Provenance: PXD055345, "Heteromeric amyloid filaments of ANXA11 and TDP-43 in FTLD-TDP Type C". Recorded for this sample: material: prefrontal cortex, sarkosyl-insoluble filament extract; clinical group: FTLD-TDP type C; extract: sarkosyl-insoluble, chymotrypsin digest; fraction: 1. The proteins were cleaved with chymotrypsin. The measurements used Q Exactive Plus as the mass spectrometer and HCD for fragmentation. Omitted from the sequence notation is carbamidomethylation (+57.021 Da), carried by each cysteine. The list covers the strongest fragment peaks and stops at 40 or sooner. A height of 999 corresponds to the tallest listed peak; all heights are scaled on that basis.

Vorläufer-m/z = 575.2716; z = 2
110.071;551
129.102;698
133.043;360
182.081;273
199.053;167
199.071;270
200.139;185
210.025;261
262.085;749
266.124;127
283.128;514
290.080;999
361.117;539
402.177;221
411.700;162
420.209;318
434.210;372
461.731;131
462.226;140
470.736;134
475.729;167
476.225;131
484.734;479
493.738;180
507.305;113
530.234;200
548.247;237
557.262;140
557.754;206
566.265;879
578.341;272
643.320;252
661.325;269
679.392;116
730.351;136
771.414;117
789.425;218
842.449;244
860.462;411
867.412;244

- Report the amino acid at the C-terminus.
  Y (tyrosine).

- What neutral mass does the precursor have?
  That works out to 1148.529 Da: (m/z − 1.00728) × 2.

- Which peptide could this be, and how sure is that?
  CEAKLGAHTY, probability 0.99

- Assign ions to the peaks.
  y1+ = 182.081, y2+ = 283.128, y5+ = 548.247, y6+ = 661.325, y7+ = 789.425, y8+ = 860.462, b2+ = 290.080, b3+ = 361.117, b7+ = 730.351, b8+ = 867.412, b8++ = 434.210, b9++ = 484.734, y3-H2O+ = 402.177, y5-H2O+ = 530.234, y6-H2O+ = 643.320, y7-H2O+ = 771.414, y8-H2O+ = 842.449, b9-H2O++ = 475.729, b9-NH3++ = 476.225, a1+ = 133.043, a2+ = 262.085, prec-H2O++ = 566.265, AK internal = 200.139, GAH internal = 266.124, imm(H) = 110.071

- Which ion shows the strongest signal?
  Ion: b2+. m/z: 290.080. Corresponds to the first 2 residues (CE), charge 1+.

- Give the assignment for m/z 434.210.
  For m/z 434.210, the assignment is b8++: the first 8 residues (CEAKLGAH), charge 2+.